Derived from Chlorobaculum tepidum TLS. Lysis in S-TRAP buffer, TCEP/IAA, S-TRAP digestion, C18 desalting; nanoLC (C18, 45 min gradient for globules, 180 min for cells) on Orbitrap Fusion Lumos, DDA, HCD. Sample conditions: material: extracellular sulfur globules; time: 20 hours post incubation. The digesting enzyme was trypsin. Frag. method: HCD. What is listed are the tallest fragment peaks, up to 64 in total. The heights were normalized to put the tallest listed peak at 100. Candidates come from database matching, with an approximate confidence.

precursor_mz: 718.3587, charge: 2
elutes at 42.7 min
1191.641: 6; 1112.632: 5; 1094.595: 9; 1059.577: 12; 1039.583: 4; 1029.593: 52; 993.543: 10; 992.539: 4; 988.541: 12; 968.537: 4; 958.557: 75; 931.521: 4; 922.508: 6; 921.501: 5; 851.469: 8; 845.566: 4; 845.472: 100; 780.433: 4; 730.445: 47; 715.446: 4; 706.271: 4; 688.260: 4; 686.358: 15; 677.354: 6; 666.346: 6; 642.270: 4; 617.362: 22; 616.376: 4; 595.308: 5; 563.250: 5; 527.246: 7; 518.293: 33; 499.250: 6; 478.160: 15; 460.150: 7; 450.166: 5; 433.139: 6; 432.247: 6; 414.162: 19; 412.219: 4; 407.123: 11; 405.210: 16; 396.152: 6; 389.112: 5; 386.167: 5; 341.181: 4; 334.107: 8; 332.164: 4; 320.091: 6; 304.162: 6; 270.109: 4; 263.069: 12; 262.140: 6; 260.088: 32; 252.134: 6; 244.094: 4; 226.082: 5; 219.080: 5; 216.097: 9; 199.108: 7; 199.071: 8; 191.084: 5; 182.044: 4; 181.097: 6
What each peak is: 304.162 is y2 +ER; 405.210 is y3 +T; 518.293 is y4 +L; 617.362 is y5 +V; 730.445 is y6 +L; 845.472 is y7 +D; 958.557 is y8 +L; 1029.593 is y9 +A; 260.088 is b3 +SGD; 407.123 is b4 +M(ox); 478.160 is b5 +A; 706.271 is b7 +LD; 1112.632 is y10-CH4SO; 389.112 is b4-H2O; 414.162 is b5-CH4SO; 460.150 is b5-H2O; 527.246 is b6-CH4SO; 642.270 is b7-CH4SO; 688.260 is b7-H2O; 450.166 is a5; 686.358 is precursor-CH4SO^2; 191.084 is int. M(ox)A-CO; 219.080 is int. M(ox)A; 263.069 is int. DM(ox); 320.091 is int. GDM(ox); 332.164 is int. M(ox)AL; 334.107 is int. DM(ox)A
Proposed sequence: SGDM(ox)ALDLVLTER 99%
Monoisotopic mass: 1434.7024 Da | Mass error: +0.3 ppm | Explained intensity: 71% | Bond coverage: 9 of 12 | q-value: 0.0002 | Protein's organism: Chlorobaculum tepidum | Residues whose order the peaks leave open: S1-D3, E12-R13